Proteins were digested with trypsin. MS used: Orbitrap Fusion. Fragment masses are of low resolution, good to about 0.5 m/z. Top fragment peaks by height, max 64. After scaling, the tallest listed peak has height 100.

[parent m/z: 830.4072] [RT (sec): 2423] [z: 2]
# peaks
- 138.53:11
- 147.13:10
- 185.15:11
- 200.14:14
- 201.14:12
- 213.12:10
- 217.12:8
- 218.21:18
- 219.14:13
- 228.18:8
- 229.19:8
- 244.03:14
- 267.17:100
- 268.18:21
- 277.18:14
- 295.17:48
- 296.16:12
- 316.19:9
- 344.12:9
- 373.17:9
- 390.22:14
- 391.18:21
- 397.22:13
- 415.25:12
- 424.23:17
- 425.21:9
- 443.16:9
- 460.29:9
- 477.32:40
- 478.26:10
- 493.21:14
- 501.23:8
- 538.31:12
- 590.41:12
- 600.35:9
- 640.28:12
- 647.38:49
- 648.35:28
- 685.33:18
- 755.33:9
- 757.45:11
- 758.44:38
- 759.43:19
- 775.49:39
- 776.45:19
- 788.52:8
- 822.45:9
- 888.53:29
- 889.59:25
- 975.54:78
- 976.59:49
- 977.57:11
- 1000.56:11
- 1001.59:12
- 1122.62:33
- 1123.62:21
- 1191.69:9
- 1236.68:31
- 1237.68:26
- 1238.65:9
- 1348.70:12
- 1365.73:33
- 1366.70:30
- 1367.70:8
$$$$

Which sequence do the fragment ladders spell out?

Precursor m/z 830.4072 at 2+ works out to 1658.800 Da neutral mass.

y series, read from the C-terminus, starting from water plus a proton (19.018):
y1 147.13: +128.11 = K/Q
y2 218.21: +71.08 = A
y4 390.22: +172.01 = maybe A + T, or D + G; order not shown
y5 477.32: +87.10 = S
y6 590.41: +113.09 = L/I
y7 647.38: +56.97 = G
y8 775.49: +128.11 = K/Q
y9 888.53: +113.04 = L/I
y10 975.54: +87.01 = S
y11 1122.62: +147.08 = F
y12 1236.68: +114.06 = N
y13 1365.73: +129.05 = E
Spacing between the final y ion and MH+: 294.08 = maybe F + F, or F + M(+15.99), or M + Y, or M(+15.99) + M(+15.99); order not shown

b series, read from the N-terminus, beginning at a proton (1.007):
b2 295.17: +294.16 = maybe F + F, or F + M(+15.99), or M + Y, or M(+15.99) + M(+15.99); order not shown
b3 424.23: +129.06 = E
b4 538.31: +114.08 = N
b5 685.33: +147.02 = F

These steps get as far as <294.16>ENFSL(K/Q)GLS<172.01>A(K/Q), leaving the gaps open. I and L are not distinguished.

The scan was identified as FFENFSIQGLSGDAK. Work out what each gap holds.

294.16: FF, 294.137 by calculation
172.01: GD, 172.048 by calculation
The peptide's calculated mass is 1658.794 Da.

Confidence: 99%
What each peak is: a2 at 267.17 | y10 at 975.54 | y7 at 647.38 | y10 isotope at 976.59 | b2 at 295.17 | y5 at 477.32 | y8 at 775.49 | y8-17 at 758.44 | y11 at 1122.62 | y13 at 1365.73 | y12 at 1236.68 | y13 isotope at 1366.70 | y9 at 888.53 | y12 isotope at 1237.68 | y11 isotope at 1123.62 | y8 isotope at 776.45 | y8-17 isotope at 759.43 | y2 at 218.21 | b5 at 685.33 | b3 at 424.23 | y2-18 at 200.14 | b2-18 at 277.18 | y4 at 390.22 | y13-17 at 1348.70 | y6 at 590.41 | b4 at 538.31 | y5 isotope at 478.26 | y1 at 147.13 | y5-17 at 460.29 | y3-17 at 316.19 | y4-17 at 373.17 | b6-17 at 755.33